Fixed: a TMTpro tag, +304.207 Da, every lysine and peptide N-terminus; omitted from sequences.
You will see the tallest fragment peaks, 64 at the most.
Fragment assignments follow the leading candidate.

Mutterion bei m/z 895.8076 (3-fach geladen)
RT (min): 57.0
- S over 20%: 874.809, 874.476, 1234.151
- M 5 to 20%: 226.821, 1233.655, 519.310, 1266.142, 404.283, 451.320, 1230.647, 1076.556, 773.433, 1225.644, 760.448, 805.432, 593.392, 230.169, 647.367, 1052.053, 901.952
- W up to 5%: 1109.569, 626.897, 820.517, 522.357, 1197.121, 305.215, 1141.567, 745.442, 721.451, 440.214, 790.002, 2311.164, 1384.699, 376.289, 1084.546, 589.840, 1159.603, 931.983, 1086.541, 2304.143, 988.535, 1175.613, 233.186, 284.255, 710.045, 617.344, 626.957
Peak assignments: 451.320 [y1 +K]; 522.357 [y2 +A]; 593.392 [y3 +A]; 721.451 [y4 +Q]; 820.517 [y5 +V]; 589.840 [y8++ +RSD]; 805.432 [y12++]; 1141.567 [y18++]; 404.283 [b1 +V]; 519.310 [b2 +D]; 647.367 [b3 +Q]; 760.448 [b4 +L]; 1076.556 [b7 +SND]; 1175.613 [b8 +V]; 773.433 [y12-CH4SO++]; 1109.569 [y18-CH4SO++]; 376.289 [a1]; 874.476 [precursor-CH4SO+++]; 305.215 [cleaved tag]; 874.809 [precursor-CH4SO+++ isotope]
Possible peptides: {"VDQLSNDVNAM[Oxidation]RSDVQAAK": 0.99}
PTMs: oxidation on M11 | Elemental formula: C99[13C]14H191N29[15N]4O39S | Mass error: -1.5 ppm | Bonds covered: 12 of 18 | Measured neutral mass: 2684.401 Da

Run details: Enzyme: trypsin. Instrument: Orbitrap Fusion Lumos.